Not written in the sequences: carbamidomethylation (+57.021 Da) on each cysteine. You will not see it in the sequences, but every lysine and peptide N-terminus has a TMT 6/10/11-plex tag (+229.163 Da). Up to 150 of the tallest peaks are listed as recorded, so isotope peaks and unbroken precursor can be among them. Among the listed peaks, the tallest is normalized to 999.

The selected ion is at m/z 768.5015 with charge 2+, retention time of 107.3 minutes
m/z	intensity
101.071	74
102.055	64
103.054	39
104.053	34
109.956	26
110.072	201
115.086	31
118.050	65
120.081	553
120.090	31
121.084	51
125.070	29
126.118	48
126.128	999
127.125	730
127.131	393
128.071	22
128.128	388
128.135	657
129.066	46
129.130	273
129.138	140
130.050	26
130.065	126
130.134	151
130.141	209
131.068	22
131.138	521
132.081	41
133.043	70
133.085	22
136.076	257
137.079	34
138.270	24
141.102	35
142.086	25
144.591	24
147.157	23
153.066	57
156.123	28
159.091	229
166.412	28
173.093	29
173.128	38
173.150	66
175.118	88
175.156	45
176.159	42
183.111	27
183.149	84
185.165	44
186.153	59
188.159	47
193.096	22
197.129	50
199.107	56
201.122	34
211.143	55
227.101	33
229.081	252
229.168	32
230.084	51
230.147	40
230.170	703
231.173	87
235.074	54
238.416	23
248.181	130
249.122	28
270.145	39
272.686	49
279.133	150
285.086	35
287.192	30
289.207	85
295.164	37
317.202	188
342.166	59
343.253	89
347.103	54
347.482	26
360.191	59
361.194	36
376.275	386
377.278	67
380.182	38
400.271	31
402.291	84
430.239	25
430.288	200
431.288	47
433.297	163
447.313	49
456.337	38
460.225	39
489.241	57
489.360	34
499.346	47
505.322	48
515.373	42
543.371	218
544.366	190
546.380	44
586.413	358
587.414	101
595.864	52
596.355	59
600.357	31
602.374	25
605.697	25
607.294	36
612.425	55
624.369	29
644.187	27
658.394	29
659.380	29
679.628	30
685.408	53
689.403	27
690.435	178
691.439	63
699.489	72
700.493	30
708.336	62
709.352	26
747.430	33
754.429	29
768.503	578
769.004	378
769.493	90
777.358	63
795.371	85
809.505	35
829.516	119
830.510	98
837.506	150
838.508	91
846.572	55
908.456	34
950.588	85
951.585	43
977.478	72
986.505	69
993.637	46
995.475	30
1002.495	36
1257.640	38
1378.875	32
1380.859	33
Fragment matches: y1+ +K (376.275), y2+ +L (489.360), y3+ +P (586.413), y4+ +L (699.489), y5+ +F (846.572), y6+ +F (993.637), b1+ +S (317.202), b2+ +I (430.288), b3+ +I (543.371), b4+ +F (690.435), b5+ +F (837.506), b6+ +L (950.588), a1+ (289.207), a2+ (402.291), a3+ (515.373), precursor++ (768.503), imm(F) (120.081), whole tag (230.170), reporter ion (126.118), reporter ion (126.128), reporter ion (127.125), reporter ion (127.131), reporter ion (128.128), reporter ion (128.135), reporter ion (129.130), reporter ion (129.138), reporter ion (130.134), reporter ion (130.141), reporter ion (131.138), imm(F) isotope (121.084), whole tag isotope (231.173), y1+ isotope (377.278), b2+ isotope (431.288), y3+ isotope (587.414), b4+ isotope (691.439), y4+ isotope (700.493), precursor++ isotope (769.004), b5+ isotope (838.508), b6+ isotope (951.585)
Proposed peptide: SIIFFLPLK
Assignment confidence: high
Other possibilities: none close
Modifications: only the fixed ones; Chemical formula: C72[13C]8H128N12[15N]2O15; Precursor mass error: -0.5 ppm; Matched intensity: 61%; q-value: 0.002; Species: Canis lupus; Measured neutral mass: 1534.988 Da; Residues the ladder does not order: none

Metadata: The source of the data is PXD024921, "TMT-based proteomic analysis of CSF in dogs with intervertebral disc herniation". The sample originates from Canis lupus familiaris. Conditions of this sample: material: cerebrospinal fluid; multiplexed groups: intervertebral disc herniation and healthy control, with pooled internal standard. For digestion, trypsin was used. Recorded on Q Exactive Plus.